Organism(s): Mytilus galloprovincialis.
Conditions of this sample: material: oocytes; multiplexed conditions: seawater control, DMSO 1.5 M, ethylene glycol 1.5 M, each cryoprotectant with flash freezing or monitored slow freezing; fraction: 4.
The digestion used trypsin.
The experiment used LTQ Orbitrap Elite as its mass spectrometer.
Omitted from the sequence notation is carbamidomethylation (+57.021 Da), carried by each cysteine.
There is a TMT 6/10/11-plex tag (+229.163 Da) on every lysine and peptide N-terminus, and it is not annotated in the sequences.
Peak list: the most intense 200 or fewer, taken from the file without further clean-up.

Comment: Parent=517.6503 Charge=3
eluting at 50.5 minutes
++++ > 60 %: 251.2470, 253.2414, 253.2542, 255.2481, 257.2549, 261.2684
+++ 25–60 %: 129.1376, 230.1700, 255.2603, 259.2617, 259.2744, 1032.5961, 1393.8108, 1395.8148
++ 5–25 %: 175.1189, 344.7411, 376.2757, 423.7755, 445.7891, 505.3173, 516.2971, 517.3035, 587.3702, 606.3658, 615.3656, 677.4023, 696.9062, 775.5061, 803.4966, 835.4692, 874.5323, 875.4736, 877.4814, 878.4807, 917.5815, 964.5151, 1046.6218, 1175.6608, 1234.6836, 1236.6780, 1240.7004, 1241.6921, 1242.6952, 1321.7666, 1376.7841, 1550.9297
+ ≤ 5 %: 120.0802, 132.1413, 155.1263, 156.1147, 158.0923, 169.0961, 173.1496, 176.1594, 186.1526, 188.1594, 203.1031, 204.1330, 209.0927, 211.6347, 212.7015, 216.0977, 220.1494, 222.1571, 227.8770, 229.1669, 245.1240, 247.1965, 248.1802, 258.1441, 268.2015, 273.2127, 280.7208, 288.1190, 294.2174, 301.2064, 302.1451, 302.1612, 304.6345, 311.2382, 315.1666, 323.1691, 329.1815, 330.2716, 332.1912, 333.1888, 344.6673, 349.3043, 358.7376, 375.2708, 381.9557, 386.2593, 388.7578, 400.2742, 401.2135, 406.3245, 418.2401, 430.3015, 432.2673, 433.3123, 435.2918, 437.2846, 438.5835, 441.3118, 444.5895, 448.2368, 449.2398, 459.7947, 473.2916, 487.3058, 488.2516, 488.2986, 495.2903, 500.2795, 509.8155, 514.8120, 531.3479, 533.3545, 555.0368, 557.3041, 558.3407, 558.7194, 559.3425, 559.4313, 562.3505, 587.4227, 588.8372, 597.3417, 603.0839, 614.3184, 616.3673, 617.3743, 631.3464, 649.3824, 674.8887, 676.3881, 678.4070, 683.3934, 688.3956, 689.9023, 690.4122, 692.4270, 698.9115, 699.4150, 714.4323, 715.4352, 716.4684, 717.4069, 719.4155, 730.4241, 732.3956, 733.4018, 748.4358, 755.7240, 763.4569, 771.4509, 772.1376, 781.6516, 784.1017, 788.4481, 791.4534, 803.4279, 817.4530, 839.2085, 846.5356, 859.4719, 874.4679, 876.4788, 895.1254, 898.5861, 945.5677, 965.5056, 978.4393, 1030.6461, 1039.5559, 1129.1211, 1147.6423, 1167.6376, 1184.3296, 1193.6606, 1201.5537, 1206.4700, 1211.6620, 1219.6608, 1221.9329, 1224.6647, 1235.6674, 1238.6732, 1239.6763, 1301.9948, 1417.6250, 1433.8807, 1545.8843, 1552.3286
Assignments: 376.2757 = y1; 505.3173 = y2; 606.3658 = y3; 677.4023 = y4; 748.4358 = y5; 835.4692 = y6; 418.2401 = y6 2+; 964.5151 = y7; 587.4227 = b1; 294.2174 = b1 2+; 716.4684 = b2; 358.7376 = b2 2+; 803.4966 = b3; 874.5323 = b4; 945.5677 = b5; 473.2916 = b5 2+; 1046.6218 = b6; 1175.6608 = b7; 487.3058 = y2-H2O; 730.4241 = y5-H2O; 817.4530 = y6-H2O; 514.8120 = b6-H2O 2+; 559.4313 = a1; 775.5061 = a3; 917.5815 = a5; 1550.9297 = p; 230.1700 = cleaved tag; 129.1376 = tag reporter; 678.4070 = y4 13C
Best candidate: KESAATEK [0.90]
Cleavages seen: 7 of 7 | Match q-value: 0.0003 | Protein's organism: Mytilus galloprovincialis | Observed mass: 1549.929 Da | Residues the ladder does not order: none
Further peaks fit a co-eluting peptide: ATNVVGSR [z=2] - 175.1189 = y1; 516.2971 = b3; 615.3656 = b4; 631.3464 = y6; 714.4323 = b5; 732.3956 = y7; 771.4509 = b6